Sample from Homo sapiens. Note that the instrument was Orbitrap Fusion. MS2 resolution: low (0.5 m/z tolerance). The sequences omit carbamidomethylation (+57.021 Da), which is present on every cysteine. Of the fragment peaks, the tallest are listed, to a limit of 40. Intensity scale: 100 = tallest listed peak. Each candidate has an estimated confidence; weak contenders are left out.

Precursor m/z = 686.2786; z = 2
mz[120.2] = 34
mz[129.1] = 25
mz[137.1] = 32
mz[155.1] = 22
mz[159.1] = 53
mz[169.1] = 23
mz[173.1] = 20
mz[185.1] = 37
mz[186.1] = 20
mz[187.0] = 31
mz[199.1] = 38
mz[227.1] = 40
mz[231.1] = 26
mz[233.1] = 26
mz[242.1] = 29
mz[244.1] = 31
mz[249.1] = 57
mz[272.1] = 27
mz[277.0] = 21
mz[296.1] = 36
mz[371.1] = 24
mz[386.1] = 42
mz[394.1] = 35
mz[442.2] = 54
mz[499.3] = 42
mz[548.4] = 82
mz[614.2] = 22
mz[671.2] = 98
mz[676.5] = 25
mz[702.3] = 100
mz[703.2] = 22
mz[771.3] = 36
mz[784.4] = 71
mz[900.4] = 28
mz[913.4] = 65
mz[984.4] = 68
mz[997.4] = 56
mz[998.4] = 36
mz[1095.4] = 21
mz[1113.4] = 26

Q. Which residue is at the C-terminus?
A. It is arginine (R).

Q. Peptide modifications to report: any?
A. Yes. Present: phosphorylation on S5 and a heavy SILAC label on R11.

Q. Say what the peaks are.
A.
y1: 185.1
a2: 249.1
y2: 272.1
b2: 277.0
y4 or y9^2: 548.4
y6: 702.3
y6 13C: 703.2
y7-98: 771.3
y8-98: 900.4
y9-98: 997.4
y8: 998.4
y9: 1095.4

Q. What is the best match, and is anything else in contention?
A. FEPES(ph)PGFESR(+10), probability 98%

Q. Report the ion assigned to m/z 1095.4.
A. At m/z 1095.4 the ion is y9, which denotes the last 9 residues (PESPGFESR), charge 1+.

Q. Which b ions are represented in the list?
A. b2.